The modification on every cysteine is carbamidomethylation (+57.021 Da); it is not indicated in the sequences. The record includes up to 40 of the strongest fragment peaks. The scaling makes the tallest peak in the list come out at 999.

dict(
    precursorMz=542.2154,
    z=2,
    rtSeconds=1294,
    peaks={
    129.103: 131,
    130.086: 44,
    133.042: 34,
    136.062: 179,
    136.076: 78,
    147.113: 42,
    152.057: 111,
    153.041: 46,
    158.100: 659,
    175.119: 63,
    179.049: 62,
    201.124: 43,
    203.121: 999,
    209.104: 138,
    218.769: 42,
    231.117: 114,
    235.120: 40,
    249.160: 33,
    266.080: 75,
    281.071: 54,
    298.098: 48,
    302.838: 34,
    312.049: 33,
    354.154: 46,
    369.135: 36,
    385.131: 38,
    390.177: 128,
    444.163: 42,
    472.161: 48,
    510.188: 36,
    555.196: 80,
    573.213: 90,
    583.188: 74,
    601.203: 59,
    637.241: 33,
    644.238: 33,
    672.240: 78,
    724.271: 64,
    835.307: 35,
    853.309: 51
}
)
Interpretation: MVESSCHAY, likely
Neutral mass: 1082.416 Da
Peak labels: 133.042 (C(cam) immonium), 136.076 (Y immonium), 203.121 (a2), 231.117 (b2), 369.135 (int CHA), 385.131 (int SCH), 390.177 (y3), 472.161 (int SSCH), 637.241 (y5), 724.271 (y6), 835.307 (y7-18), 853.309 (y7)

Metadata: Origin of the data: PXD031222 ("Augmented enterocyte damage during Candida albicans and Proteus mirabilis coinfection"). The study covers Candida albicans and Proteus mirabilis HI4320. Sample conditions: strain: HI4320; medium: KBM cell culture medium; treatment: none (unconditioned medium); time: 5 h. Enzyme: trypsin. These spectra were measured on Q Exactive HF.